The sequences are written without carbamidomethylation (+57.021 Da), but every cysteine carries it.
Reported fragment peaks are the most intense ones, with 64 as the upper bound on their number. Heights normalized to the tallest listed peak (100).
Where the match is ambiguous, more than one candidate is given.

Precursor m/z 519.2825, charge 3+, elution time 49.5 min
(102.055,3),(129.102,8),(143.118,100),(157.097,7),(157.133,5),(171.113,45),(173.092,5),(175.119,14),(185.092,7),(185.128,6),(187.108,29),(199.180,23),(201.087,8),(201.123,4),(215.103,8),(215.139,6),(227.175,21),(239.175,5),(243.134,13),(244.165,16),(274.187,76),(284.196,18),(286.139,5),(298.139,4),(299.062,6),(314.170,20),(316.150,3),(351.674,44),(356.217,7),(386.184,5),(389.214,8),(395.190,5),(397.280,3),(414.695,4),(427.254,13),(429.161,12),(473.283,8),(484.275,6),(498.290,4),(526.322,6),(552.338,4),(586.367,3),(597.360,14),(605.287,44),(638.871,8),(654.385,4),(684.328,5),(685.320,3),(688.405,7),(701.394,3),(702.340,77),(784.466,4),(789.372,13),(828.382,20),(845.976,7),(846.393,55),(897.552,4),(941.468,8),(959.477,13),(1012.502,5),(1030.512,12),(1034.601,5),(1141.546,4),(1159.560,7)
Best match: AVLLEALGSPSEDVR (99%)
Mods: none
Molecular formula: C67H114N18O24
Mass error: +0.2 ppm
Protein: Cullin-associated NEDD8-dissociated protein 2 (CAND2, O75155)
Residues: 864-878
Identified fragments: 102.055 imm(E), 143.118 a2, 157.097 internal SP-CO, 157.133 internal AL-CO, 171.113 b2, 173.092 internal EA-CO, 175.119 y1, 185.092 internal SP, 185.128 internal AL, 187.108 internal DV-CO, 199.180 internal LL-CO, 201.087 internal EA, 215.103 internal DV, 215.139 internal LE-CO, 227.175 internal LL, 243.134 internal LE, 274.187 y2, 284.196 b3, 314.170 internal LEA, 351.674 y6^2, 356.217 internal LLE, 386.184 y7-H2O^2, 389.214 y3, 395.190 y7^2, 397.280 b4, 414.695 y8-H2O^2, 427.254 internal LLEA, 429.161 internal PSED, 526.322 b5, 597.360 b6, 605.287 y5, 684.328 y6-H2O, 685.320 y6-NH3, 702.340 y6, 789.372 y7, 828.382 y8-H2O, 846.393 y8, 941.468 y9-H2O, 959.477 y9, 1012.502 y10-H2O, 1030.512 y10, 1141.546 y11-H2O, 1159.560 y11

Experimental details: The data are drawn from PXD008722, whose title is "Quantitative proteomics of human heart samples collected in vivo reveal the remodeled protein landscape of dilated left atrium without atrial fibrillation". The sample comes from Homo sapiens. Conditions of this sample: material: right atrium biopsy; clinical group: mitral valve regurgitation; fraction: 1. Digestion protease: trypsin. Instrument used: Q Exactive. Fragmentation used: HCD.